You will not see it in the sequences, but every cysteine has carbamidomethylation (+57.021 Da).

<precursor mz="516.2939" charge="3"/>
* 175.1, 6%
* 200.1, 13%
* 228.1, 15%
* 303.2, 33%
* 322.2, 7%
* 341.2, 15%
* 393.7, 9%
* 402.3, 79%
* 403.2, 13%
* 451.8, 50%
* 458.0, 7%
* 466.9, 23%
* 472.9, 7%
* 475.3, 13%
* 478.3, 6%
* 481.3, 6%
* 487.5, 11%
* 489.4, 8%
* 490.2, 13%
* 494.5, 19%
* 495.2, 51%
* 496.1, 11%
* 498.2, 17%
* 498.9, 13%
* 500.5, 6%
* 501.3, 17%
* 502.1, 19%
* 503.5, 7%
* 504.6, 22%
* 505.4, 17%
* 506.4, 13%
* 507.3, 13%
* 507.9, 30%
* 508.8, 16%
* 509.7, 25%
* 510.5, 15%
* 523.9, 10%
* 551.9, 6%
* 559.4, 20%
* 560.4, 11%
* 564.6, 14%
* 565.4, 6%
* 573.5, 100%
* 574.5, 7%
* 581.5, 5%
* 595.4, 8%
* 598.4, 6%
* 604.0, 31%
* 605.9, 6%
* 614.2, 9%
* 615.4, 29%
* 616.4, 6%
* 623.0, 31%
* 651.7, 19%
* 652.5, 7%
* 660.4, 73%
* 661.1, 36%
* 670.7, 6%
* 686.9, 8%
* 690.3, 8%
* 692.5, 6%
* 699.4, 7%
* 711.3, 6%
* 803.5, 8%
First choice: CKIRVFVGGQINR
How sure: 40%
Other possibilities: something else, 60%
Precursor neutral mass: 1545.860 Da
Fragment matches:
175.1 → y1
402.3 → y3 or b3
495.2 → y9++
509.7 → b9++
573.5 → y10++ or b10++
686.9 → b12++

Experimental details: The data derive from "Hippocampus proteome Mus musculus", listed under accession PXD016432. Organism(s): Mus musculus. The proteins underwent trypsin digestion. MS/MS on Orbitrap Fusion ETD, fragmentation by CID. The fragment scans are low resolution (about ±0.5 m/z).